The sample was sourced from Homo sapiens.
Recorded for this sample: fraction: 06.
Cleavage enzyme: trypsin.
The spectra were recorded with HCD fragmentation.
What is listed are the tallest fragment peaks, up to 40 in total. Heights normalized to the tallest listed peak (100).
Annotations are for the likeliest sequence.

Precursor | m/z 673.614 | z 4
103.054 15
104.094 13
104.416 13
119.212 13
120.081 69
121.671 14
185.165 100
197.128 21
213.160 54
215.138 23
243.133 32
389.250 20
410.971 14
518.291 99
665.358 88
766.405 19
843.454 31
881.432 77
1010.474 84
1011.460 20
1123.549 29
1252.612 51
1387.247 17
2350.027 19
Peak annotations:
389.250 → y3 +TLR
518.291 → y4 +E
665.358 → y5 +F
766.405 → y6 +T
881.432 → y7 +D
1010.474 → y8 +E
1123.549 → y9 +I
213.160 → b2 +VI
843.454 → b8
185.165 → a2
197.128 → internal TI-H2O
215.138 → internal TI
243.133 → internal IE
120.081 → imm F
Best hit: VISTITNNIQQIIEIEDTFETLR picked at isotope +1
Estimated confidence: very likely
Modifications: none
Explained intensity: 80%
Taxon: Homo sapiens
Observed mass: 2690.427 Da (M+1 peak)